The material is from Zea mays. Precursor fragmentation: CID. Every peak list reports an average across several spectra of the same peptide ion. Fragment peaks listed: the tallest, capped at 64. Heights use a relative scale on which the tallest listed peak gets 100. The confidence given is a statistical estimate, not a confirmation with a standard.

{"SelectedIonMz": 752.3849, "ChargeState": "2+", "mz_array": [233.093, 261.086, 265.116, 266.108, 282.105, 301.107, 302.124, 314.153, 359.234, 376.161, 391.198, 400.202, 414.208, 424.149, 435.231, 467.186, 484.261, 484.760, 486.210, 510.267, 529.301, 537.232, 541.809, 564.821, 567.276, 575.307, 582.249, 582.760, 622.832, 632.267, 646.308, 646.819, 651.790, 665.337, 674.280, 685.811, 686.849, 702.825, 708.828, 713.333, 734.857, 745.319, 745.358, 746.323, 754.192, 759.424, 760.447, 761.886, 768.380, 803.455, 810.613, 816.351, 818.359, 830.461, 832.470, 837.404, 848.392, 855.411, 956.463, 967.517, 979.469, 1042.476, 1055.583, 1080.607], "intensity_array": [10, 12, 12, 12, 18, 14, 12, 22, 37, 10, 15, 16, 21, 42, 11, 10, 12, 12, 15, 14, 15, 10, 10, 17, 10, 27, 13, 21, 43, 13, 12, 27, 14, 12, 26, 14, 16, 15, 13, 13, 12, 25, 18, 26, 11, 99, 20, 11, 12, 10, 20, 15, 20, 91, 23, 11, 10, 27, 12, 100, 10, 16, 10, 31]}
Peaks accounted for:
m/z 233.093: a2
m/z 261.086: b2
m/z 359.234: y3
m/z 414.208: internal YLH
m/z 424.149: b3
m/z 484.261: y9++
m/z 484.760: y9++ isotope
m/z 537.232: b4
m/z 575.307: y5
m/z 674.280: b5
m/z 686.849: y12++
m/z 745.319: b6
m/z 759.424: y7
m/z 816.351: b7
m/z 830.461: y8
m/z 967.517: y9
m/z 1080.607: y10
Call: MEYLHAALSEALR
Est. probability: 99%
Mods: none
Share of listed intensity explained: 45%
Bonds covered: 9 of 12
Order not fixed by the main ion series: S9-E10, A11-R13